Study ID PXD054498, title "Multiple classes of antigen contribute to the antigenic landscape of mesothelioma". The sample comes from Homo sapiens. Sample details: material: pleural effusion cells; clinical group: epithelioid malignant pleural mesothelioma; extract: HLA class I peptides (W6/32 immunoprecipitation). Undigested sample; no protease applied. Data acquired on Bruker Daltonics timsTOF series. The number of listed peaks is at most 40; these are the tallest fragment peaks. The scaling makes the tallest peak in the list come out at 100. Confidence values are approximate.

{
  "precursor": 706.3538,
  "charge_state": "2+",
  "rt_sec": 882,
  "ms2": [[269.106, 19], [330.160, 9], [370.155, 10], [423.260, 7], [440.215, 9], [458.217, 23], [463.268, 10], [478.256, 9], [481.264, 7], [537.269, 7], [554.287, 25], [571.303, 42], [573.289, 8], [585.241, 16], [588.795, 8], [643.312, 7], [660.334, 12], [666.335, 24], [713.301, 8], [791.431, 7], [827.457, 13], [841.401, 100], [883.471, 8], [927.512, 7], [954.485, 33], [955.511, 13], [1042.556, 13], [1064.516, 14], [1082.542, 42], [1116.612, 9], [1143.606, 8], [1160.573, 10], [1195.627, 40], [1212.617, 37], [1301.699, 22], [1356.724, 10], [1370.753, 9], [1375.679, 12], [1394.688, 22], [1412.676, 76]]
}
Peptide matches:
#1 SEIQIKQQSTSY 99%
Formula: C60H98N16O23; Theoretical neutral mass: 1410.6991 Da; Intensity explained: 64%; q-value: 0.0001; Protein match: Thyroid receptor-interacting protein 11 (TRIP11, Q15643)
Matched peaks:
* 841.401 = y7
* 571.303 = b5
* 1082.542 = y9
* 1195.627 = y10
* 1212.617 = b11-H2O
* 954.485 = y8
* 554.287 = b5-NH3
* 458.217 = b4
* 269.106 = y2
* 585.241 = y5
* 1064.516 = y9-H2O
* 1042.556 = b9
* 827.457 = b7
* 955.511 = b8
* 370.155 = y3
* 330.160 = b3
* 440.215 = b4-H2O
* 478.256 = b8^2
* 713.301 = y6
* 1143.606 = b10
* 927.512 = a8